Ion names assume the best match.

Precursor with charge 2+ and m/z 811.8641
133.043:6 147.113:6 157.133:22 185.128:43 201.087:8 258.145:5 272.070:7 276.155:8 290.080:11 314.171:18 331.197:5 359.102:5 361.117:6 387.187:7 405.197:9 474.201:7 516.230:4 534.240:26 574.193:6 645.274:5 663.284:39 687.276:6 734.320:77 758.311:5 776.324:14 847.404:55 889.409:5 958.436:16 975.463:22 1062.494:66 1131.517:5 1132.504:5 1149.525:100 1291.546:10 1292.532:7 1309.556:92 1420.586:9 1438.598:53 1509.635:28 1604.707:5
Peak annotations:
| m/z | ion |
|---|---|
| 147.113 | y1 |
| 276.155 | y2 |
| 405.197 | y3 |
| 534.240 | y4 |
| 663.284 | y5 |
| 734.320 | y6 |
| 847.404 | y7 |
| 975.463 | y8 |
| 1062.494 | y9 |
| 1149.525 | y10 |
| 1309.556 | y11 |
| 1438.598 | y12 |
| 1509.635 | y13 |
| 185.128 | b2 |
| 314.171 | b3 |
| 474.201 | b4 |
| 776.324 | b7 |
| 889.409 | b8 |
| 258.145 | y2-H2O |
| 387.187 | y3-H2O |
| 516.230 | y4-H2O |
| 645.274 | y5-H2O |
| 958.436 | y8-NH3 |
| 1131.517 | y10-H2O |
| 1132.504 | y10-NH3 |
| 1291.546 | y11-H2O |
| 1292.532 | y11-NH3 |
| 1420.586 | y12-H2O |
| 758.311 | b7-H2O |
| 157.133 | a2 |
| 201.087 | int AE |
| 272.070 | int EC[+57.0215]-H2O |
| 290.080 | int EC[+57.0215] |
| 361.117 | int AEC[+57.0215] |
| 133.043 | imm(C(cam)) |
Peptide: IAEC[+57.0215]SSQLAEEEEK
Certainty: secure
Competing matches: none
Mods: carbamidomethylation on C4; Mass error: -0.3 ppm; Intensity explained: 97%; Bonds covered: 13 of 13; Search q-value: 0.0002; Organism: Homo sapiens; Order taken from the database: none

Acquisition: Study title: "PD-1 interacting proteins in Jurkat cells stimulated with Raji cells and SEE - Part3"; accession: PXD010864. The sample was sourced from Homo sapiens. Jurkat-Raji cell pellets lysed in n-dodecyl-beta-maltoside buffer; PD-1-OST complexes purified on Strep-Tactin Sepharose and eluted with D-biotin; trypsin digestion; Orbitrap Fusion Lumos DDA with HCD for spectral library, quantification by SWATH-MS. Sample conditions: strain: Jurkat T cells with Raji B cells; material: cell lysate; extract: Strep-Tactin affinity purification of PD-1 complexes. The proteins underwent trypsin digestion. For these measurements the instrument was Orbitrap Fusion Lumos. Fragments with a clear isotope pattern were recalculated as singly charged ions.